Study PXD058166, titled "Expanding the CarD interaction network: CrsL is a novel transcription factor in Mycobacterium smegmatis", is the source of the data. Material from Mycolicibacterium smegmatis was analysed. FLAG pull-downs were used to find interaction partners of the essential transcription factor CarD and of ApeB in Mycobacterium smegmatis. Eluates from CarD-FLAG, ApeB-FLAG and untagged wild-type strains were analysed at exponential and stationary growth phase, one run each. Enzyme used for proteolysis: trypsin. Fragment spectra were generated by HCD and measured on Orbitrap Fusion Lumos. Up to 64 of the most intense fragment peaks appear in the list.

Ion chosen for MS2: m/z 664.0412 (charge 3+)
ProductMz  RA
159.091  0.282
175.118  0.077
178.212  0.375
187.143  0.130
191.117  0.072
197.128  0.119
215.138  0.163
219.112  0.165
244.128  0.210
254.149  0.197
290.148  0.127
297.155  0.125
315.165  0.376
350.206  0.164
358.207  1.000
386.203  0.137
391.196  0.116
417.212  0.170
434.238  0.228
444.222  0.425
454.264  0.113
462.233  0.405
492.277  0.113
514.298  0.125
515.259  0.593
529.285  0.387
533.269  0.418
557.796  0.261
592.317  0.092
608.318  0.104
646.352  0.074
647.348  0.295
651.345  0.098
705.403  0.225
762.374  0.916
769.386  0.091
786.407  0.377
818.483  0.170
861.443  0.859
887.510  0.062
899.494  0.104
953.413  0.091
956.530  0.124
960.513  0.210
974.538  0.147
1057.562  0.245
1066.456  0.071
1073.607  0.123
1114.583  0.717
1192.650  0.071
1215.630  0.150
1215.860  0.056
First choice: AGGGHLVLISSVLGNTGVPGGK
Confidence in the match: 90%
Mods: none | Matched intensity: 24% | Backbone bonds with an ion: 7 of 21 | Protein: Short-chain dehydrogenase/reductase SDR (MSMEI_5391, I7G801) | Order taken from the database: A1-V7, S10-V12, G14-T16, G17-V18, P19-K22
Fragment ions: 358.207 = y4 | 786.407 = y9 | 705.403 = b8 | 244.128 = y3-NH3 | 254.149 = internal-GVP | 818.483 = b9 | 974.538 = b11-H2O | 386.203 = internal-LGNT | 514.298 = y6 | 1073.607 = b12-H2O | 899.494 = y10 | 592.317 = b7 | 769.386 = y9-NH3 | 887.510 = b10-H2O
Looks chimeric with: ITGPVVDVEFPR, 2+, precursor 664.86. Ions: 175.118 = y1 | 215.138 = b2 | 647.348 = y5 | 762.374 = y6 | 861.443 = y7 | 960.513 = y8 | 1057.562 = y9 | 1114.583 = y10 | 1215.630 = y11